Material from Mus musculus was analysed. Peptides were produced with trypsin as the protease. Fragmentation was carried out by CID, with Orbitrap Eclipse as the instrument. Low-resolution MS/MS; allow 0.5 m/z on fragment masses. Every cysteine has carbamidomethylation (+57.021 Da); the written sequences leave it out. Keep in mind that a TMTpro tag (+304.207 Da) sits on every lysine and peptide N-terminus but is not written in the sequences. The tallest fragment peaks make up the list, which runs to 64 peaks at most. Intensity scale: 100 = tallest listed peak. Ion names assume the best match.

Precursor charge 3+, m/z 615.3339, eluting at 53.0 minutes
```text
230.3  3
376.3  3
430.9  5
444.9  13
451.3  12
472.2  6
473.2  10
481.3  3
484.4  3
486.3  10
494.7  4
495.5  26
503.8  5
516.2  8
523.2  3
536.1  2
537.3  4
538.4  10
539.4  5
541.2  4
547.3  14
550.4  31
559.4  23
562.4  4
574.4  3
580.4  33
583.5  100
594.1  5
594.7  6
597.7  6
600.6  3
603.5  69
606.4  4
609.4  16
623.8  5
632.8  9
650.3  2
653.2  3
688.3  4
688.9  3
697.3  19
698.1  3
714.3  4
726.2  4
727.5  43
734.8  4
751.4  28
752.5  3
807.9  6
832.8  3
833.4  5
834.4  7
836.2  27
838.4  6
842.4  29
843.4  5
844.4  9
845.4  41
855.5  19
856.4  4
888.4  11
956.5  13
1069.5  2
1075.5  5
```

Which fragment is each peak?
451.3,y1+
580.4,y2+
727.5,y3+
855.5,y4+
956.5,y5+
547.3,y6++
653.2,y8++
734.8,y9++
376.3,b1+
751.4,b4+
888.4,b5+
444.9,b5++
495.5,b6++
559.4,b7++
632.8,b8++
697.3,b9++
562.4,y2-H2O+
1075.5,y6-H2O+
538.4,y6-H2O++
486.3,b6-H2O++
550.4,b7-H2O++
609.4,precursor-H2O+++
752.5,b4+ 13C
856.4,y4+ 13C

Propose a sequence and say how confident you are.
- AYPDHTQFEK - high

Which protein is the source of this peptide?
Thymocyte nuclear protein 1 (Thyn1, Q91YJ3), residues 134 to 143.

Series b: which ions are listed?
b1, b4, b5, b6, b7, b8 and b9.

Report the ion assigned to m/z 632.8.
The annotation at m/z 632.8 is b8++, which stands for the first 8 residues (AYPDHTQF), charge 2+.